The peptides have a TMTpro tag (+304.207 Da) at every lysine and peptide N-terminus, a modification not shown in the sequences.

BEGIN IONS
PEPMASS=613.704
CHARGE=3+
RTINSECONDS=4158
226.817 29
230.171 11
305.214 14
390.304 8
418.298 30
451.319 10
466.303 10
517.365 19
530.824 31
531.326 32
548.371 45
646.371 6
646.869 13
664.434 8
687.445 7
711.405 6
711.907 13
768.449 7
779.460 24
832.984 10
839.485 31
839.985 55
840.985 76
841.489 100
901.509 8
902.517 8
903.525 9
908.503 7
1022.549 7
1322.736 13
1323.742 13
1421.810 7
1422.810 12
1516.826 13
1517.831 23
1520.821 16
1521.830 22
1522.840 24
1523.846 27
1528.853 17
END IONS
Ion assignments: 451.319 y1; 548.371 y2; 466.303 y5++; 530.824 y6++; 1322.736 y8; 1421.810 y9; 711.405 y9++; 418.298 b1; 517.365 b2; 664.434 b3; 779.460 b4; 908.503 b5; 1022.549 b6; 646.371 b8++; 687.445 y3-NH3; 390.304 a1; 305.214 whole tag; 531.326 y6++ M+1; 1323.742 y8 M+1; 1422.810 y9 M+1
Assignment: LVFDENLRPK [0.99]
Elemental formula: C72[13C]14H141N17[15N]4O22
Explained intensity: 37%

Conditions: Proteolytic enzyme: trypsin. Which instrument? Orbitrap Fusion Lumos.